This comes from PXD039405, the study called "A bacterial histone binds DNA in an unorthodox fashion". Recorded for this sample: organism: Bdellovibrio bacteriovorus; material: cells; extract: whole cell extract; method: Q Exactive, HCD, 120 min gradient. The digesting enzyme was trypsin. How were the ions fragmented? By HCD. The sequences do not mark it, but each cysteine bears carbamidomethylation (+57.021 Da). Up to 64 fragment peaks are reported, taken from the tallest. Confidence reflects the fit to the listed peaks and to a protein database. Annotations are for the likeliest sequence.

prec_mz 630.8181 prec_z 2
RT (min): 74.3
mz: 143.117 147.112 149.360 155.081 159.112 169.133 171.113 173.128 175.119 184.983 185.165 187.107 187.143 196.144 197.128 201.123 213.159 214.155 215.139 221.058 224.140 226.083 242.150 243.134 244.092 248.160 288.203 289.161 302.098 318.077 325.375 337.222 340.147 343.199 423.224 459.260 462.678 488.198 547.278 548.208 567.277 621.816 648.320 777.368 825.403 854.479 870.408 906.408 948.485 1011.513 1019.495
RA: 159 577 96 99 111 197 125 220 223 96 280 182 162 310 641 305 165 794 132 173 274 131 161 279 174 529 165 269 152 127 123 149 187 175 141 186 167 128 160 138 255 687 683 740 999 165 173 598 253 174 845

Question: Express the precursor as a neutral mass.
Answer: Taking the proton mass 1.00728 off the m/z and then multiplying by 2 gives 1259.622 Da.

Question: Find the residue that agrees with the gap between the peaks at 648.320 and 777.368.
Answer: It works out to 129.048, which fits glutamate (E) (residue mass 129.043).

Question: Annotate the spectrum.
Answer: 1019.495 is y9, 214.155 is a2, 777.368 is y7, 621.816 is precursor-H2O(2+), 648.320 is y6, 906.408 is y8, 147.112 is y1, 248.160 is y2, 201.123 is VT internal, 243.134 is LE internal, 224.140 is b2-H2O, 173.128 is VT-CO internal, 242.150 is b2, 302.098 is AN(+0.98)D internal, 337.222 is b3-H2O, 215.139 is LE-CO internal

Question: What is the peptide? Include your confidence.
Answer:
1. QILEEAN(+0.98)DVTK 90%